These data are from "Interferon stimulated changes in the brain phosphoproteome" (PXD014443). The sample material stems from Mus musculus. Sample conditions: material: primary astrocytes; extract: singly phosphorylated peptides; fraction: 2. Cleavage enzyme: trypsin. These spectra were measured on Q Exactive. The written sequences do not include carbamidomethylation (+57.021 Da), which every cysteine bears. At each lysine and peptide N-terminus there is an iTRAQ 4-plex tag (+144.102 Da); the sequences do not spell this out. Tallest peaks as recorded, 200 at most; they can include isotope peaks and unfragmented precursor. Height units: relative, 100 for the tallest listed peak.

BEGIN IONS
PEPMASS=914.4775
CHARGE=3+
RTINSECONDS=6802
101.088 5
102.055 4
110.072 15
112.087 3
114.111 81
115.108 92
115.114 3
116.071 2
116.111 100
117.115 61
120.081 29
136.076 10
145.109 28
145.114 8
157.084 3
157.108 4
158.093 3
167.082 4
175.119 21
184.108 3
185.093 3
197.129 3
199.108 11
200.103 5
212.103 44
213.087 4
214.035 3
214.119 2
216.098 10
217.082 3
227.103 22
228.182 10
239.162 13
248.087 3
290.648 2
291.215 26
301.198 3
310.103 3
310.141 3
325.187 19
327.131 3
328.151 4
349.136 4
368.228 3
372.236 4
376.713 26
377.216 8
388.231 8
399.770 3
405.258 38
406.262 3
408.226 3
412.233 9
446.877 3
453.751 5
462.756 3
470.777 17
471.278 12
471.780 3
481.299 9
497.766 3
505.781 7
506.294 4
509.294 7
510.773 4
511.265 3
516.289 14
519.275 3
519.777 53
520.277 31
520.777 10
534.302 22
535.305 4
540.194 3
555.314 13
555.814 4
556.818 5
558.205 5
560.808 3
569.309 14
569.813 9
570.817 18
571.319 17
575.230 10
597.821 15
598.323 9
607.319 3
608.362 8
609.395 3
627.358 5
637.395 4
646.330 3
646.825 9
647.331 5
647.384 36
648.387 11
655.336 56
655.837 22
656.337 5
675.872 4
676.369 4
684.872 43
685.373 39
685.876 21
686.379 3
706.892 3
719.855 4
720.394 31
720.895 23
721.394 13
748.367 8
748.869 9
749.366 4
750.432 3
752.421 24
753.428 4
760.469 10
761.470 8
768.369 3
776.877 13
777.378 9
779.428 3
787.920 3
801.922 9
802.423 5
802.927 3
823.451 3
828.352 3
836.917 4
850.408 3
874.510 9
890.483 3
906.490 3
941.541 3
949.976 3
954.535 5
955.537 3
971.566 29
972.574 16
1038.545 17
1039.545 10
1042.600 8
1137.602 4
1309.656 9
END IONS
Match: YGKDATNVGDEGGFAPNILENK
ID confidence: 99%
Runners-up: none found
Elemental formula: C112[13C]9H189N30[15N]3O39; Explained intensity: 67%; Cleavages seen: 19 of 21; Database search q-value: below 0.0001; Protein: Alpha-enolase (Eno1, P17182); Order taken from the database: Y1-K3
Peaks accounted for: 291.215: y1, 405.258: y2, 534.302: y3, 647.384: y4, 760.469: y5, 874.510: y6, 971.566: y7, 1042.600: y8, 637.395: b3, 752.421: b4, 376.713: b4(2+), 823.451: b5, 412.233: b5(2+), 462.756: b6(2+), 1038.545: b7, 519.777: b7(2+), 1137.602: b8, 569.309: b8(2+), 597.821: b9(2+), 1309.656: b10, 655.336: b10(2+), 719.855: b11(2+), 748.367: b12(2+), 776.877: b13(2+), 850.408: b14(2+), 388.231: y2-NH3, 516.289: y3-H2O, 954.535: y7-NH3, 906.490: b6-H2O, 453.751: b6-H2O(2+), 510.773: b7-H2O(2+), 511.265: b7-NH3(2+), 646.330: b10-H2O(2+), 646.825: b10-NH3(2+), 768.369: b13-NH3(2+), 609.395: a3, 184.108: int(PN-CO), 212.103: int(PN), 214.119: int(NV), 216.098: int(TN), 325.187: int(PNI), 102.055: Imm-E, 120.081: Imm-F, 136.076: Imm-Y, 145.109: tag ion, 114.111: reporter ion, 115.108: reporter ion, 115.114: reporter ion, 116.111: reporter ion, 117.115: reporter ion, 377.216: b4(2+) isotope, 406.262: y2 isotope, 520.277: b7(2+) isotope, 520.777: b7(2+) 2nd isotope, 535.305: y3 isotope, 569.813: b8(2+) isotope, 598.323: b9(2+) isotope, 647.331: b10-NH3(2+) isotope, 648.387: y4 isotope, 655.837: b10(2+) isotope, 656.337: b10(2+) 2nd isotope, 748.869: b12(2+) isotope, 749.366: b12(2+) 2nd isotope, 753.428: b4 isotope, 761.470: y5 isotope, 777.378: b13(2+) isotope, 955.537: y7-NH3 isotope, 972.574: y7 isotope, 1039.545: b7 isotope